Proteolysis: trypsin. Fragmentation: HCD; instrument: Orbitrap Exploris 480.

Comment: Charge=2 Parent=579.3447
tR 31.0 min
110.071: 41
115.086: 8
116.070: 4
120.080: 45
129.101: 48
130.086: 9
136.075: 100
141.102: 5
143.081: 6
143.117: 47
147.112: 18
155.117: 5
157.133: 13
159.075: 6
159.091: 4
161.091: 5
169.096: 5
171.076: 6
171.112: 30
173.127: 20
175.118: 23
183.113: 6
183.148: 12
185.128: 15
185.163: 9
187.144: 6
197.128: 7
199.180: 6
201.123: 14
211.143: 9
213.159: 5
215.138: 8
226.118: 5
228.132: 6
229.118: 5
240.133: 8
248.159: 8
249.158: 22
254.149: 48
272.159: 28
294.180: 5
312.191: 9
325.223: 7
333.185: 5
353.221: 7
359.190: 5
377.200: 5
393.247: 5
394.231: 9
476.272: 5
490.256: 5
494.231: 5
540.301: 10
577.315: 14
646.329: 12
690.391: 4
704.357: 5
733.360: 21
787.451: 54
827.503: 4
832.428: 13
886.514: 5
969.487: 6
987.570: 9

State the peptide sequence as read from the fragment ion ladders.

For the precursor at m/z 579.3447 in charge state 2+, the neutral mass is 1156.675 Da.

Reading the y ions from the C-terminus, with water plus a proton (19.018) as the start:
y1 147.112: +128.094 = K
y2 248.159: +101.047 = T
y3 377.200: +129.041 = E
y4 476.272: +99.072 = V
y5 577.315: +101.043 = T
y7 787.451: +210.136 = a gap (could be L/I + P, in either order)
y8 886.514: +99.063 = V
y9 987.570: +101.056 = T
The gap from the last y ion to the whole peptide (MH+) is 170.11, which corresponds to a gap (could be A + V, or G + L/I, in either order)

b-ion series, N-terminus onward, starting at 1.007 (a proton):
b2 171.112: +170.105 = a gap (could be A + V, or G + L/I, in either order)
b3 272.159: +101.047 = T

Partial sequence: [gap 170.105]TV[gap 210.136]TVETK.

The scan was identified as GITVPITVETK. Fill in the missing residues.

GI accounts for the 170.105 gap (calc. 170.106).
PI accounts for the 210.136 gap (calc. 210.137).
Peptide mass: 1156.670 Da (calculated).

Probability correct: 99%
Annotated peaks: 129.10 = y1-H2O, 130.09 = y1-NH3, 143.12 = a2, 147.11 = y1, 171.11 = b2, 248.16 = y2, 254.15 = b3-H2O, 272.16 = b3, 294.18 = int(PIT-H2O), 312.19 = int(PIT), 353.22 = b4-H2O, 359.19 = y3-H2O, 377.20 = y3, 394.23 = y7++, 476.27 = y4, 540.30 = int(PITVE), 577.32 = y5, 787.45 = y7, 886.51 = y8, 987.57 = y9